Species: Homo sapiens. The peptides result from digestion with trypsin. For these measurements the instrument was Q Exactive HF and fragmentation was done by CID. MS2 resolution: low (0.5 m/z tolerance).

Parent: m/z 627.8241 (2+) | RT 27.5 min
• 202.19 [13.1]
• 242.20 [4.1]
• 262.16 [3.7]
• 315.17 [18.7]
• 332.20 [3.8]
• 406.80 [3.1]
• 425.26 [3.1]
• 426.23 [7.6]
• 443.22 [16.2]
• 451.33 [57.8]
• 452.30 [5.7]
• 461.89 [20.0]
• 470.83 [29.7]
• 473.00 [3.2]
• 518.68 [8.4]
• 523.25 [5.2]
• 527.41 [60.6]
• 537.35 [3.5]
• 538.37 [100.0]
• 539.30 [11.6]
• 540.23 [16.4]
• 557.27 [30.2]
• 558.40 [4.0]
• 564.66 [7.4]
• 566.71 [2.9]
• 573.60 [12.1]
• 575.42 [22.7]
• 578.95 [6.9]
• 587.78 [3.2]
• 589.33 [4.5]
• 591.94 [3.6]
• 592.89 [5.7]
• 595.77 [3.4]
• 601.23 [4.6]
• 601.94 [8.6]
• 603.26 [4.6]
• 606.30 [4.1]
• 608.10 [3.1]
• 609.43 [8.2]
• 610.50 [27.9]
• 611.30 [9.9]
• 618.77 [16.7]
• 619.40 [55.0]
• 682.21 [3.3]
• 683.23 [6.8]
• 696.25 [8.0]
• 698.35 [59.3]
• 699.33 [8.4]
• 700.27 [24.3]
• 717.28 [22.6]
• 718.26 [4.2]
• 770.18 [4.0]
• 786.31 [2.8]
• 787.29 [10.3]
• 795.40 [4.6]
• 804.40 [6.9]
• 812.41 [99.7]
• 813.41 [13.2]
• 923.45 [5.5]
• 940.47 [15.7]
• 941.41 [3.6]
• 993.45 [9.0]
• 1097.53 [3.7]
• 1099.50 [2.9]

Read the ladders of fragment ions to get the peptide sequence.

Taking the precursor at m/z 627.8241 with its charge of 2+, we get a neutral mass of 1253.634 Da.

y ladder (C-terminus first), start = water + proton (19.018):
y1 451.33: +432.31 = K(+304.21)
y2 538.37: +87.04 = S
y3 698.35: +159.98 = C(+57.02)
y4 812.41: +114.06 = N
y5 940.47: +128.06 = Q
Delta mass, final y ion to intact peptide (MH+): 314.17 = perhaps Q + W (order unknown)

b series, N-terminal end first, starting from the mass of a proton (1.007):
b2 202.19: +201.18 = perhaps N + S (order unknown)
b3 315.17: +112.98 = L/I
b4 443.22: +128.05 = Q
b5 557.27: +114.05 = N
b6 717.28: +160.01 = C(+57.02)
b7 804.40: +87.12 = S
Subtract the last b ion from the whole peptide (MH+, less water): 432.23 = K(+304.21)

What the steps support is [201.18 Da]LQNC(cam)SK(tmtpro); they leave the rest open. I and L are not distinguished.

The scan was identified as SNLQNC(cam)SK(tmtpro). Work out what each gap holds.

201.18 Da is SN, whose residues add up to 201.075.
The peptide's calculated mass is 1253.636 Da.

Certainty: firm, 99%
Peak assignments: 202.19 = b2, 315.17 = b3, 406.80 = y4++, 425.26 = b4-H2O, 426.23 = b4-NH3, 443.22 = b4, 451.33 = y1, 452.30 = y1 13C, 461.89 = y5-H2O++, 470.83 = y5++, 527.41 = y6++, 538.37 = y2, 540.23 = b5-NH3, 557.27 = b5, 558.40 = b5 13C, 575.42 = y7-H2O++, 618.77 = parent-H2O++, 698.35 = y3, 700.27 = b6-NH3, 717.28 = b6, 718.26 = b6 13C, 786.31 = b7-H2O, 787.29 = b7-NH3, 795.40 = y4-NH3, 804.40 = b7, 812.41 = y4, 813.41 = y4 13C, 923.45 = y5-NH3, 940.47 = y5, 941.41 = y5 13C